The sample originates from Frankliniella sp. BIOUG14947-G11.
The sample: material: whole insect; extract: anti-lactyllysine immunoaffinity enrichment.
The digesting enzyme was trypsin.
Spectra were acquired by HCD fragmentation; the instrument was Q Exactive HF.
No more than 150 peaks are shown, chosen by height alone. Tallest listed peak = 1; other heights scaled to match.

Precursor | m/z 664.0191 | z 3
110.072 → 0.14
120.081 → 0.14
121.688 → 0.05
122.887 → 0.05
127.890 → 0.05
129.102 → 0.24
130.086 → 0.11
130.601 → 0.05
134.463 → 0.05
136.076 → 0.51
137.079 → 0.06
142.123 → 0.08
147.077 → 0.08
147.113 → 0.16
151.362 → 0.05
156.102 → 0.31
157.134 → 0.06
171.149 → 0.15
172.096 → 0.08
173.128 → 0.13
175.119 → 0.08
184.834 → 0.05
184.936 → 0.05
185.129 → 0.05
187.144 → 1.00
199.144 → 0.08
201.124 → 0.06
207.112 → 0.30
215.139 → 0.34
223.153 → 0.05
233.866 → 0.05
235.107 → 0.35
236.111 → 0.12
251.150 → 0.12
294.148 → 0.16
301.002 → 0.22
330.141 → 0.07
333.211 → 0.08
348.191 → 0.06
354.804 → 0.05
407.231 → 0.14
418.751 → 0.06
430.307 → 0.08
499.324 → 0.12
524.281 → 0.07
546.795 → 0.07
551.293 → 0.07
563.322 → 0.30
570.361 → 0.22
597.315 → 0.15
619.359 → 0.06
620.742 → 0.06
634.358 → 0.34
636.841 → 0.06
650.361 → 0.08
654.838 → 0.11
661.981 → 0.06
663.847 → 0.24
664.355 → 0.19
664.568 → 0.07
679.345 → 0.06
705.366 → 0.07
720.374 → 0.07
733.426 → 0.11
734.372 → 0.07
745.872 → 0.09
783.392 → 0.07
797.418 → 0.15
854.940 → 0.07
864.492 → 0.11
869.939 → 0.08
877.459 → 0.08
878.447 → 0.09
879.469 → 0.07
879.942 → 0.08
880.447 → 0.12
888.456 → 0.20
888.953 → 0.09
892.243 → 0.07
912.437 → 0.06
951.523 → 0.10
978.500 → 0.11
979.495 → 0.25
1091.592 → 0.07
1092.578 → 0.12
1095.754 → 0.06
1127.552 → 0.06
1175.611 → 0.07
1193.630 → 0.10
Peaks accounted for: 147.113: y1+ +K; 294.148: y2+ +M[Oxidation]; 407.231: y3+ +L; 563.322: y5+ +GV; 634.358: y6+ +A; 797.418: y7+ +Y; 745.872: y13++; 888.456: y16++ +TAL; 215.139: b2+ +TL; 864.492: b8+; 951.523: b9+ +S; 1193.630: b11+ +NQ; 597.315: b11++; 129.102: y1-H2O+; 130.086: y1-NH3+; 499.324: y5-CH4SO+; 570.361: y6-CH4SO+; 733.426: y7-CH4SO+; 879.942: y16-NH3++; 619.359: b6-H2O+; 524.281: b10-H2O++; 1175.611: b11-H2O+; 705.366: b13-H2O++; 187.144: a2+; 157.134: internal AL-CO; 185.129: internal AL; 207.112: internal YA-CO; 223.153: internal LH-CO; 235.107: internal YA; 251.150: internal LH; 330.141: internal SNQ; 110.072: imm. H; 136.076: imm. Y; 137.079: imm. Y M+1; 236.111: internal YA M+1; 880.447: y16-NH3++ M+1; 888.953: y16++ M+1
Assignment: TLTALHQVSNQYAGVLM[Oxidation]K
Reliability: 99%
Mods: oxidation on M17; Chemical formula: C87H144N24O27S; Calculated monoisotopic mass: 1989.0353 Da; Precursor mass error: +0.1 ppm; Explained intensity: 58%